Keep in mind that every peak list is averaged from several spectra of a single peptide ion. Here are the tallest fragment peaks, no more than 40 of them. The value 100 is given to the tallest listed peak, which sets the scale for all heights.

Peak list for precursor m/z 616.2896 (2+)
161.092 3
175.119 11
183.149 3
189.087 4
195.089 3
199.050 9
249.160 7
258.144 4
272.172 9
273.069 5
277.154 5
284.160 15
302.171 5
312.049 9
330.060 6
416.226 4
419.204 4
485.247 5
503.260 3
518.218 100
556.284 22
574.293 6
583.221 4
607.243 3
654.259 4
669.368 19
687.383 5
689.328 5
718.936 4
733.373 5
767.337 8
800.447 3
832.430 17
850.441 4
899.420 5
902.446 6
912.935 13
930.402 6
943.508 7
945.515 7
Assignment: TSLYLAS[+79.9663]GSPR
Estimated confidence: 75%
Close rivals: TSLYLASGS[+79.9663]PR [20%]
Protein: dTTP/UTP pyrophosphatase (yhdE, P25536)
Protein positions: 2-12
Protein's organism: Escherichia coli
Ion assignments, assuming the first:
161.092 3 a2
175.119 11 y1
183.149 3 unassigned
189.087 4 b2
195.089 3 unassigned
199.050 9 unassigned
249.160 7 unassigned
258.144 4 unassigned
272.172 9 y2
273.069 5 unassigned
277.154 5 unassigned
284.160 15 b3-H2O
302.171 5 b3
312.049 9 unassigned
330.060 6 unassigned
416.226 4 y4
419.204 4 unassigned
485.247 5 y5-H3PO4
503.260 3 unassigned
518.218 100 unassigned
556.284 22 y6-H3PO4
574.293 6 unassigned
583.221 4 y5
607.243 3 unassigned
654.259 4 y6
669.368 19 y7-H3PO4
687.383 5 unassigned
689.328 5 unassigned
718.936 4 unassigned
733.373 5 unassigned
767.337 8 y7
800.447 3 unassigned
832.430 17 y8-H3PO4
850.441 4 unassigned
899.420 5 unassigned
902.446 6 unassigned
912.935 13 unassigned
930.402 6 y8
943.508 7 unassigned
945.515 7 y9-H3PO4

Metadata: Taxon: Escherichia coli. Fragmentation was done with HCD.